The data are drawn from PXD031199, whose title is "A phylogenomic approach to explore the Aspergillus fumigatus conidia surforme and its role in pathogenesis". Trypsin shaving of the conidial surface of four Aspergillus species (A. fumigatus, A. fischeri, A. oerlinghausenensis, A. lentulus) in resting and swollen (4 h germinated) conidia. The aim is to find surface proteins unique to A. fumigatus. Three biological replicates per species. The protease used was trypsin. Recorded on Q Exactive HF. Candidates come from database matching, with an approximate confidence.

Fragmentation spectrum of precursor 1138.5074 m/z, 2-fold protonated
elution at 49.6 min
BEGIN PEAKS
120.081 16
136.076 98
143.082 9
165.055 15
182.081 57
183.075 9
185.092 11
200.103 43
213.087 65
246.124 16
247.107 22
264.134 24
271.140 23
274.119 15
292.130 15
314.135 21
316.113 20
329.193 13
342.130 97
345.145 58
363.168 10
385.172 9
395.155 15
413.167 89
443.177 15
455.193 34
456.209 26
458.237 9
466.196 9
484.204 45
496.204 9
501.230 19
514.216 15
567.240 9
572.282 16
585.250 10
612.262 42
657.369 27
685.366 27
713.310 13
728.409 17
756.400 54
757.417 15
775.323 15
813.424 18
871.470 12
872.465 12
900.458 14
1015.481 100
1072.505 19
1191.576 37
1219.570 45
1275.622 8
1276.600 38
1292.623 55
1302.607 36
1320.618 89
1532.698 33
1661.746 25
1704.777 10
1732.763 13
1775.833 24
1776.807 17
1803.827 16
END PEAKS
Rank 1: TARENLAGSDGFTPDEAAQYY
Certainty: very strong, 99%
Precursor error: -1.2 ppm; Bond coverage: 17 of 20; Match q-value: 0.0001; Neutral mass: 2275.000 Da
Explained peaks:
120.081 → imm(F)
136.076 → imm(Y)
143.082 → int AA
182.081 → y1
185.092 → int PD-CO
200.103 → int AQ
213.087 → int PD
264.134 → int QY-CO
271.140 → int AAQ
292.130 → int QY
314.135 → int TPD
316.113 → int DEA
329.193 → b3
342.130 → int PDE
345.145 → y2
363.168 → int AQY
413.167 → int PDEA
443.177 → int TPDE
455.193 → y3-H2O
458.237 → b4
484.204 → int PDEAA
572.282 → b5
612.262 → int PDEAAQ
657.369 → a6
685.366 → b6
728.409 → a7
756.400 → b7
813.424 → b8
872.465 → a9
900.458 → b9
1015.481 → b10
1072.505 → b11
1191.576 → a12
1219.570 → b12
1292.623 → a13
1302.607 → b13-H2O
1320.618 → b13
1532.698 → b15
1661.746 → b16
1704.777 → a17
1732.763 → b17
1803.827 → b18